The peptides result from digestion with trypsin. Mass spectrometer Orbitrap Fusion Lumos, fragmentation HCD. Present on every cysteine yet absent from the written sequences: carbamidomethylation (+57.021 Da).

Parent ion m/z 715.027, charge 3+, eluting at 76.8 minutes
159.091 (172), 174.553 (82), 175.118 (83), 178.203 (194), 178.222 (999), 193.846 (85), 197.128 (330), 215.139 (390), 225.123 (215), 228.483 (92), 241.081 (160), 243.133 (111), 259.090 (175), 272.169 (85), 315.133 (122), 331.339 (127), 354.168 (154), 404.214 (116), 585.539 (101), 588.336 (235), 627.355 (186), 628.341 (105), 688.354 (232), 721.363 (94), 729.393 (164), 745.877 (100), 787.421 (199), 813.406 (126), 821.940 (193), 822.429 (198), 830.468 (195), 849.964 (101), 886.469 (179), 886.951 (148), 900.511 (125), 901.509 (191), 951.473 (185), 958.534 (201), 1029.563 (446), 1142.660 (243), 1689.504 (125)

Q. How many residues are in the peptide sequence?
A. The peptide is 17 residues long.

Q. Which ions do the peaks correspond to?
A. [(404.214, "y3"), (588.336, "y5"), (830.468, "y6"), (958.534, "y7"), (1029.563, "y8"), (1142.660, "y9"), (821.940, "y13^2"), (886.469, "y14^2"), (243.133, "b2"), (627.355, "y10-17^2"), (813.406, "y13-17^2"), (225.123, "b2-18"), (354.168, "b3-18"), (215.139, "a2"), (241.081, "internal EE-18"), (259.090, "internal EE"), (315.133, "internal DAQ"), (159.091, "Imm-W")]

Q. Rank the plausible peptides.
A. ELEEWDAQLAQK(gg)ALQEK (0.98)

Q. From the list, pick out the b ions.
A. b2.